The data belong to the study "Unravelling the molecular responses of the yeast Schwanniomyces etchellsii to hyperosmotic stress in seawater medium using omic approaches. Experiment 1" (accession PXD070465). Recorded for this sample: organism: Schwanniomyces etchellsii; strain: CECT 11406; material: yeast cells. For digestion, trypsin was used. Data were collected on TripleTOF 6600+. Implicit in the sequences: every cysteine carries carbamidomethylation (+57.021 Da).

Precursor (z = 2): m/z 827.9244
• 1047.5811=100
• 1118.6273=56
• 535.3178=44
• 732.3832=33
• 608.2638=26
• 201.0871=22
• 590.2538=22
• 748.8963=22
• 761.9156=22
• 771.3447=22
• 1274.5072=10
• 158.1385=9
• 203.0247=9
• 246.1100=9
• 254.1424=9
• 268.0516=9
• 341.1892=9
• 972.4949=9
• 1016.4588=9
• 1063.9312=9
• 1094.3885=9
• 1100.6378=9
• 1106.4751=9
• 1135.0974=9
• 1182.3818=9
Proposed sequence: TGSYGAAPSGVTAPPPPK
How sure: 0.90
Modifications: none
Formula: C74H115N19O24
Calculated monoisotopic mass: 1653.8362 Da
Error: -1.2 ppm
Intensity explained: 55%
Cleavages seen: 5 of 17
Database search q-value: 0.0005
Residues whose order the peaks leave open: T1-G2, Y4-A6, P8-A13, P14-K18
Assigned peaks: {"b3": 246.1100, "y5": 535.3178, "b7-H2O": 590.2538, "b7": 608.2638, "y16++": 748.8963, "y11": 1047.5811, "y12": 1118.6273}